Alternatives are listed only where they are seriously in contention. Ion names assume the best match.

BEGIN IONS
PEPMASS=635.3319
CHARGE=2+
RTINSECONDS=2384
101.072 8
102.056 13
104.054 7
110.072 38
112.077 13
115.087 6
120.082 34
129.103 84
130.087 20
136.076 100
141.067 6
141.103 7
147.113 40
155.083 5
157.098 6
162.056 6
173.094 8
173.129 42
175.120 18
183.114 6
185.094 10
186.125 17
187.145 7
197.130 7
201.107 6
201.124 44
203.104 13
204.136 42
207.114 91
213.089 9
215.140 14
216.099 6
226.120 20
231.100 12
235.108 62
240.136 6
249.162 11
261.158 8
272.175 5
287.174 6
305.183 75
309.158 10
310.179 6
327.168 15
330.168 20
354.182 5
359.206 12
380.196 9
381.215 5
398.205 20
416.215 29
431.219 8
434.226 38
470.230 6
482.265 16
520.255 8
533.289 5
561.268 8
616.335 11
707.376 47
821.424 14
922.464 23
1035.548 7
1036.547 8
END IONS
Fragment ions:
101.072: immonium Q
129.103: y1-H2O
130.087: y1-NH3
136.076: immonium Y
147.113: y1
207.114: a2
235.108: b2
309.158: PQT-H2O internal
310.179: y2
327.168: PQT internal
381.215: y3
398.205: PQTA internal
482.265: y4
561.268: PQTAY internal
707.376: y6
821.424: y7
922.464: y8
1035.548: y9
1036.547: y9 M+1
Assignment: AYITNPQTAYK 99%
Modified residues: none | Molecular formula: C58H88N14O18 | Error: +7.2 ppm | Intensity explained: 46% | Bond coverage: 8 of 10 | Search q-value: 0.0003 | Precursor neutral mass: 1268.649 Da | Residues the ladder does not order: A1-Y2, P6-Q7

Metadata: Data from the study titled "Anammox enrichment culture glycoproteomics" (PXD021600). The study covers Candidatus Kuenenia stuttgartensis and Candidatus Brocadia sapporoensis. The sample: material: enrichment culture biomass. Proteolysis was carried out with trypsin. The fragmentation method was HCD, and the measurements were made on Q Exactive.